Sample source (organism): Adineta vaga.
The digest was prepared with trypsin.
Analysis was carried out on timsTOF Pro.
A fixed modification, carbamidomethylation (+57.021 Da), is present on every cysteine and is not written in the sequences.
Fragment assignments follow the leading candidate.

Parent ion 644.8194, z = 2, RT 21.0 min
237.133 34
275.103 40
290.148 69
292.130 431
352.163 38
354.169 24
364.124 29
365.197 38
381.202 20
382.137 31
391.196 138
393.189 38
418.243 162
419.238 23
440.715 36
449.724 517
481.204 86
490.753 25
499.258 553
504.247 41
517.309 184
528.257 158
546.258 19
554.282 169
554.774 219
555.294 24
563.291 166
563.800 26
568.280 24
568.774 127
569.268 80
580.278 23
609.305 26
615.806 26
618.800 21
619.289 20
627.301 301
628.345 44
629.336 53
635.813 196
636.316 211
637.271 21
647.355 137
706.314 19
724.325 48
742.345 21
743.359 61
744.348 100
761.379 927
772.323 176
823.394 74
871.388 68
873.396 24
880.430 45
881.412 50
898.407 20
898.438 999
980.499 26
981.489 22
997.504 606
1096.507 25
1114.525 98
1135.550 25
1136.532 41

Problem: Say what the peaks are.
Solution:
* 898.438 = y7
* 761.379 = y6
* 997.504 = y8
* 499.258 = y8++
* 449.724 = y7++
* 292.130 = b2
* 554.774 = y9-NH3++
* 636.316 = prec-NH3++
* 635.813 = prec-H2O++
* 517.309 = y4
* 772.323 = b6
* 554.282 = y9-H2O++
* 563.291 = y9++
* 418.243 = y3
* 528.257 = b4
* 391.196 = b3
* 744.348 = y6-NH3
* 1114.525 = b9
* 481.204 = int. VHDE
* 290.148 = y2
* 871.388 = b7
* 743.359 = y6-H2O
* 629.336 = y5-NH3
* 881.412 = y7-NH3
* 880.430 = y7-H2O
* 628.345 = y5-H2O
* 275.103 = b2-NH3
* 352.163 = int. VHD
* 365.197 = int. QVH
* 440.715 = y7-H2O++
* 237.133 = int. VH
* 382.137 = int. HDE
* 364.124 = int. HDE-H2O
* 980.499 = y8-NH3
* 490.753 = y8-NH3++
* 1096.507 = b9-H2O
* 981.489 = b8-H2O

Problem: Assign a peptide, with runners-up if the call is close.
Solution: {"YQVHDEVKDR": "99%"}

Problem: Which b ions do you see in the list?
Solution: b2, b3, b4, b6, b7 and b9.